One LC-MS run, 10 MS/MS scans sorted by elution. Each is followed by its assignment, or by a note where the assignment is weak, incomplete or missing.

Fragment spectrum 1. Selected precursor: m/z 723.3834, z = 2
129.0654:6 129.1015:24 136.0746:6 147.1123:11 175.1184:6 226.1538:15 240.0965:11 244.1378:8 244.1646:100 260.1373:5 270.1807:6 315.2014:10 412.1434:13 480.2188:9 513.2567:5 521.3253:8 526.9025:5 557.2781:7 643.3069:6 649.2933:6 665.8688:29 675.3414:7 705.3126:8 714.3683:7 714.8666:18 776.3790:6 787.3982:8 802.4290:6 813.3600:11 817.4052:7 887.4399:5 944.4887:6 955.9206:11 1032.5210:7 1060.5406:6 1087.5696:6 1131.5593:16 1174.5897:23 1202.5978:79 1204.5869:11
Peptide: DSSDRLIATTAAPK - very high
PTMs: none
Cleavages seen: 6 of 13
Protein match: S1-like domain-containing RNA-binding protein (WMQ36_18500, A0ABV1DAZ9)
Protein positions: 56-69
Fragment assignments: 244.1646 [y2]; 1202.5978 [b12]; 665.8688 [y13++]; 129.1015 [y1-H2O]; 714.8666 [parent-NH3++]; 1131.5593 [b11]; 226.1538 [y2-H2O]; 147.1123 [y1]; 315.2014 [y3]; 521.3253 [y10++]; 787.3982 [b7]; 557.2781 [b11-H2O++]

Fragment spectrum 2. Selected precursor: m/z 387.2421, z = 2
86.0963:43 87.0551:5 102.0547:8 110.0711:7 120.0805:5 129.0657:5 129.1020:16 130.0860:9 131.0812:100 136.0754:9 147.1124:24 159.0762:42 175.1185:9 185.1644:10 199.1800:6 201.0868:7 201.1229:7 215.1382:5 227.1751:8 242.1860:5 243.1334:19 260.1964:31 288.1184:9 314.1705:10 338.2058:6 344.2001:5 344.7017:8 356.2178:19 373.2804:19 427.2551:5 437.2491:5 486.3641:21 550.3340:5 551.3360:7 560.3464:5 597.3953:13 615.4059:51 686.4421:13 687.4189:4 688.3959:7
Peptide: SAELLLK - low or SAELLIK - low
The I/L forms fit the peaks equally well.
Fragment assignments (first sequence): 131.0812 [a2]; 615.4059 [y5]; 86.0963 [L/I immonium]; 159.0762 [b2]; 260.1964 [y2]; 147.1124 [y1]; 486.3641 [y4]; 373.2804 [y3]; 356.2178 [ELL internal]; 243.1334 [EL internal]; 129.1020 [y1-H2O]; 597.3953 [y5-H2O]; 686.4421 [y6]; 314.1705 [AEL internal]; 130.0860 [y1-NH3]; 288.1184 [b3]; 102.0547 [E immonium]; 227.1751 [LL internal]; 201.0868 [AE internal]; 338.2058 [ELL-H2O internal]; 199.1800 [LL-CO internal]; 427.2551 [AELL internal]; 215.1382 [EL-CO internal]; 242.1860 [y2-H2O]

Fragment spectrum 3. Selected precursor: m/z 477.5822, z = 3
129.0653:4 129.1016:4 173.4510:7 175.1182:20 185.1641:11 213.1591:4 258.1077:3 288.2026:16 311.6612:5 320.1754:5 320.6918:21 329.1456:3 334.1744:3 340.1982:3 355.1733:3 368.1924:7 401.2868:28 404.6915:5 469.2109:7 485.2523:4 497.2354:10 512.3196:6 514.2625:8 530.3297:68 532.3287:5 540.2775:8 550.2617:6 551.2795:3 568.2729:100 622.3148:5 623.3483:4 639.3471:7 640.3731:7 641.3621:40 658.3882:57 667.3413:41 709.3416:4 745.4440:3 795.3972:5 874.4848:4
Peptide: no reliable match

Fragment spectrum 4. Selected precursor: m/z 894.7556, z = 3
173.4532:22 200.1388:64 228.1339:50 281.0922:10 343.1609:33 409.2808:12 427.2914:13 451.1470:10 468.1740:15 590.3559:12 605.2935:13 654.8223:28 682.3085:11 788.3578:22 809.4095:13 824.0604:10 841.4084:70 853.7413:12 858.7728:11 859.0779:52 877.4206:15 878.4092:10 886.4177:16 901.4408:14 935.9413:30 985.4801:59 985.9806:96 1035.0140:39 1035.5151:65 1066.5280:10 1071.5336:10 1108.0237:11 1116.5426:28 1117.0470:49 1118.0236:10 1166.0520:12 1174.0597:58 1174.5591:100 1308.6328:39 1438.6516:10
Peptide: unidentified

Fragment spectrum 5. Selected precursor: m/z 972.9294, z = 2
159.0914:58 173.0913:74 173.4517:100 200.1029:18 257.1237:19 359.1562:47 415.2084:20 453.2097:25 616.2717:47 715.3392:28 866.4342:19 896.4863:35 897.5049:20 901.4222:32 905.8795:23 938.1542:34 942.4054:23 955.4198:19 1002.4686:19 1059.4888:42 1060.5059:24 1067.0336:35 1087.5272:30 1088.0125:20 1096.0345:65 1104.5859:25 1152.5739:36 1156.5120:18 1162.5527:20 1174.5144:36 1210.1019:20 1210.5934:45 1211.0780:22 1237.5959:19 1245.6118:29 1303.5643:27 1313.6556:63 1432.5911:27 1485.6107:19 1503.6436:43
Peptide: no reliable match

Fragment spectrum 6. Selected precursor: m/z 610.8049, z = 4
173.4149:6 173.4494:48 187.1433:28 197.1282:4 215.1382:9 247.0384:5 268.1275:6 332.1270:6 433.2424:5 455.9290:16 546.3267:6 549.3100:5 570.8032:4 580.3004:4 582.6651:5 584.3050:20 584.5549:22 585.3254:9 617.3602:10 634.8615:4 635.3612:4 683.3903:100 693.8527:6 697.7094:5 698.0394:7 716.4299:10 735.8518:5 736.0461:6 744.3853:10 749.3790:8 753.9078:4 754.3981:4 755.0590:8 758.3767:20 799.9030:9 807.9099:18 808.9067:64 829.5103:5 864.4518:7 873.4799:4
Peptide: unassigned
Part of the spectrum fits: IGKLEHFFTPDTEVIVALSAQK, charge 4, m/z 611.59; its peaks: 433.2424 [y4]; 546.3267 [y5]; 617.3602 [y6]; 716.4299 [y7]; 829.5103 [y8]

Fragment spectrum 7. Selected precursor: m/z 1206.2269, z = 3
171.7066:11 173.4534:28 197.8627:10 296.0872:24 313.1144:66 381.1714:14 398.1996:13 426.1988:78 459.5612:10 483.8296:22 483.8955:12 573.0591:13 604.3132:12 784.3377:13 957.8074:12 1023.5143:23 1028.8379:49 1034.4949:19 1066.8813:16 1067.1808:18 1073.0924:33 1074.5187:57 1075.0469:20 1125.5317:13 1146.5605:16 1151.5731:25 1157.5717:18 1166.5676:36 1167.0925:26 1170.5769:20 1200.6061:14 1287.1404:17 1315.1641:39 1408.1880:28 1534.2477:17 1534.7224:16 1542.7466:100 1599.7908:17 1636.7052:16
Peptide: unidentified

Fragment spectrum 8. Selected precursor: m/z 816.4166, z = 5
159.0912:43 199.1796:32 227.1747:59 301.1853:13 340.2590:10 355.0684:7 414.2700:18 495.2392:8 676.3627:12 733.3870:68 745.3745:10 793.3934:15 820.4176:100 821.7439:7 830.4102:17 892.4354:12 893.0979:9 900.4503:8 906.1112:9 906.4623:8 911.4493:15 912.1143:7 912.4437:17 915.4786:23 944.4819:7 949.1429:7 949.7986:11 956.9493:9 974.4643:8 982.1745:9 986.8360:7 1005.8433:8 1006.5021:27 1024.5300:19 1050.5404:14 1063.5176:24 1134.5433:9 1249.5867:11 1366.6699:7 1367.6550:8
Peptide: none found
Part of the spectrum fits: LLLPVDHVEGKEFSNETEHKVVDVIDAGWSGFDIGPK, charge 5, m/z 816.22; its peaks: 227.1747 [b2]; 301.1853 [y3]; 340.2590 [b3]; 414.2700 [y4]; 676.3627 [y6]; 733.3870 [y7]; 820.4176 [y8]; 1006.5021 [y9]; 1063.5176 [y10]; 1249.5867 [y12]

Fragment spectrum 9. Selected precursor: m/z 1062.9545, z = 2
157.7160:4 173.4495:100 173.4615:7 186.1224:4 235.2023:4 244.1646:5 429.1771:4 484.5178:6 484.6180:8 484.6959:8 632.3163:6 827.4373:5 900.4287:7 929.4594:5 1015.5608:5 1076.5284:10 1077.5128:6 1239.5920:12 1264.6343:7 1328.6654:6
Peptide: DNDQSYYYFMYNNLFK - low
Fragment assignments: 1239.5920 [y9]; 1076.5284 [y8]; 929.4594 [y7]

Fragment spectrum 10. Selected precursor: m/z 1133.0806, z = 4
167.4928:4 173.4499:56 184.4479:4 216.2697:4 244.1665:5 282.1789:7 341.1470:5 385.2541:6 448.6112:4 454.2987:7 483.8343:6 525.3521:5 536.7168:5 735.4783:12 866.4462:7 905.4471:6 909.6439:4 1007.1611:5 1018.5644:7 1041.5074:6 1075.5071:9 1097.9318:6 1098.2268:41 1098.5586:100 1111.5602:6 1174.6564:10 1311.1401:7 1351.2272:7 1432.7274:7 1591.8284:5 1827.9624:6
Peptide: unidentified

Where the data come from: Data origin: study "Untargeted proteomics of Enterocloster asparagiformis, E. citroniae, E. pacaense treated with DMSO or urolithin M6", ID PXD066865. Sample details: material: cell lysate; treatment: vehicle (DMSO); time: 4 h. The sample was digested using trypsin. Acquisition instrument: Orbitrap Fusion.